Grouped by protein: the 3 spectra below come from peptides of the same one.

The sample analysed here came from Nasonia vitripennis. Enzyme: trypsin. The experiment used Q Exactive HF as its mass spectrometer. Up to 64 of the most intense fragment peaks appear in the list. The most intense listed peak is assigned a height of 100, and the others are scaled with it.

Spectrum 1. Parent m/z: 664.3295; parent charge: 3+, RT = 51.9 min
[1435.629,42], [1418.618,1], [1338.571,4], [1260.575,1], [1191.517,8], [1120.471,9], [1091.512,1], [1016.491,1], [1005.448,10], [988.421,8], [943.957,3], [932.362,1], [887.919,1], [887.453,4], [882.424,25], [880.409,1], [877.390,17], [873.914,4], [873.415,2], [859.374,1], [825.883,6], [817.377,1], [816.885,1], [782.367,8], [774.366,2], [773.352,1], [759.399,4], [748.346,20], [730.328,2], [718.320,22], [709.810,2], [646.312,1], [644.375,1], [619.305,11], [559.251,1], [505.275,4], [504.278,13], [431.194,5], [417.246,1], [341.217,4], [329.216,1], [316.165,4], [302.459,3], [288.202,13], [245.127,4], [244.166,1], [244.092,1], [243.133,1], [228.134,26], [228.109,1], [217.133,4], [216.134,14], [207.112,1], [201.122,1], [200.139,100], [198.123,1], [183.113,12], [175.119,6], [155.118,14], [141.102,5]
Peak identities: 175.119 (y1 +R), 288.202 (y2 +I), 417.246 (y3 +E), 504.278 (y4 +S), 619.305 (y5 +D), 748.346 (y6 +E), 877.390 (y7 +E), 1005.448 (y8 +Q), 1120.471 (y9 +D), 1191.517 (y10 +A), 1338.571 (y11 +F), 1435.629 (y12 +P), 718.320 (y12++), 782.367 (y13++ +K), 825.883 (y14++ +S), 882.424 (y15++ +L), 228.134 (b2 +NI), 341.217 (b3 +L), 730.328 (y6-H2O), 859.374 (y7-H2O), 988.421 (y8-NH3), 1418.618 (y12-NH3), 709.810 (y12-NH3++), 816.885 (y14-H2O++), 817.377 (y14-NH3++), 873.415 (y15-H2O++), 873.914 (y15-NH3++), 200.139 (a2), 183.113 (LS-H2O internal), 198.123 (SK-H2O internal), 201.122 (LS internal), 216.134 (SK internal), 217.133 (PF-CO internal), 243.133 (EI internal), 244.092 (DQ internal), 245.127 (PF internal), 316.165 (PFA internal), 329.216 (LSK internal), 431.194 (PFAD internal), 559.251 (PFADQ internal)
ID: NILSKPFADQEEDSEIR
Match confidence: confident
Close rivals: none close

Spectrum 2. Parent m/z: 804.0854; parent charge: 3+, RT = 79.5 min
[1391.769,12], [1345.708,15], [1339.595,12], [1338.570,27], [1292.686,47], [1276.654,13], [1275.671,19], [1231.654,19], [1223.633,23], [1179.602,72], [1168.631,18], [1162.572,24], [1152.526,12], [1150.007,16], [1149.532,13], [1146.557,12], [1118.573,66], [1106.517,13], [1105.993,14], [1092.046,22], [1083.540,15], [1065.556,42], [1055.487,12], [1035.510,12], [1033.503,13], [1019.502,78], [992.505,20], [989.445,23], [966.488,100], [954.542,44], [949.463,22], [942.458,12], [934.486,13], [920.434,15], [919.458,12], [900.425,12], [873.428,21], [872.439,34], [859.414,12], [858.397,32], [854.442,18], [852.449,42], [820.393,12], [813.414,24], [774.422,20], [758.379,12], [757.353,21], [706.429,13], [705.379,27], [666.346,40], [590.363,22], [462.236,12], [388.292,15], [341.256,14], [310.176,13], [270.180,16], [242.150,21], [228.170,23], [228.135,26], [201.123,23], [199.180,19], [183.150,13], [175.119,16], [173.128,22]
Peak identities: 388.292 (y3 +KLK), 705.379 (y6 +DSD), 852.449 (y7 +F), 966.488 (y8 +N), 1065.556 (y9 +V), 1179.602 (y10 +N), 1292.686 (y11 +L), 1391.769 (y12 +V), 934.486 (y16++), 1035.510 (y18++ +DS), 1092.046 (y19++ +L), 228.170 (b2 +VK), 341.256 (b3 +L), 872.439 (b8), 1019.502 (b9 +F), 1118.573 (b10 +V), 1231.654 (b11 +L), 1345.708 (b12 +N), 949.463 (y8-NH3), 1162.572 (y10-NH3), 1275.671 (y11-NH3), 1083.540 (y19-NH3++), 228.135 (LN internal)
ID: VKLDSVDDFVLNVNFDSDKLK
Match confidence: confident
Close rivals: none close
Likely co-fragmented peptide: LSTDSFFFKGEYMTGDQFYK [z=3] - 201.123 (b2), 310.176 (y2), 757.353 (y6), 858.397 (y7), 989.445 (y8), 1338.570 (y11)

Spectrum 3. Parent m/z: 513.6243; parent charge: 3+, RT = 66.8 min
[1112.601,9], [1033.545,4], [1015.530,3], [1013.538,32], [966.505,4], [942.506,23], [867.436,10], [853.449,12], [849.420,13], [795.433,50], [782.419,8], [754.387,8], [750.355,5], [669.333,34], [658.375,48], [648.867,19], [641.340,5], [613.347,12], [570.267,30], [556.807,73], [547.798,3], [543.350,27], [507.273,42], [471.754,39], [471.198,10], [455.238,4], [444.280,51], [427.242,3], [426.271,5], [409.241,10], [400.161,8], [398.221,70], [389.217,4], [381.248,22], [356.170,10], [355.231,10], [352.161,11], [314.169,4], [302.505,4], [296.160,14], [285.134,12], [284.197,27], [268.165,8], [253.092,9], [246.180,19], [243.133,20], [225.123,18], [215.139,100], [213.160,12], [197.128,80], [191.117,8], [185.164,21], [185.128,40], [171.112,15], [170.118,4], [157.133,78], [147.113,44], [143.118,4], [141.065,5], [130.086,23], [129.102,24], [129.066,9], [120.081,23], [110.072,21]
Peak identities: 147.113 (y1 +K), 246.180 (y2 +V), 444.280 (y4 +PT), 543.350 (y5 +V), 658.375 (y6 +D), 795.433 (y7 +H), 398.221 (y7++), 942.506 (y8 +F), 471.754 (y8++), 1013.538 (y9 +A), 507.273 (y9++), 1112.601 (y10 +V), 556.807 (y10++), 613.347 (y11++ +I), 648.867 (y12++ +A), 243.133 (b2 +EL), 314.169 (b3 +A), 129.102 (y1-H2O), 130.086 (y1-NH3), 426.271 (y4-H2O), 389.217 (y7-H2O++), 547.798 (y10-H2O++), 225.123 (b2-H2O), 296.160 (b3-H2O), 409.241 (b4-H2O), 215.139 (a2), 143.118 (VA-CO internal), 157.133 (LA-CO internal), 171.112 (VA internal), 185.128 (LA internal), 185.164 (IV-CO internal), 197.128 (VP internal), 213.160 (IV internal), 253.092 (HD internal), 284.197 (AIV internal), 285.134 (FH internal), 352.161 (HDV internal), 355.231 (AIVA internal), 356.170 (AFH internal), 400.161 (FHD internal), 455.238 (VAFH internal), 471.198 (AFHD internal), 110.072 (Imm-H), 120.081 (Imm-F)
ID: ELAIVAFHDVPTVK
Match confidence: confident
Close rivals: none close

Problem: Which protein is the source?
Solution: Apolipophorins (100120378, A0A7M7G5E8).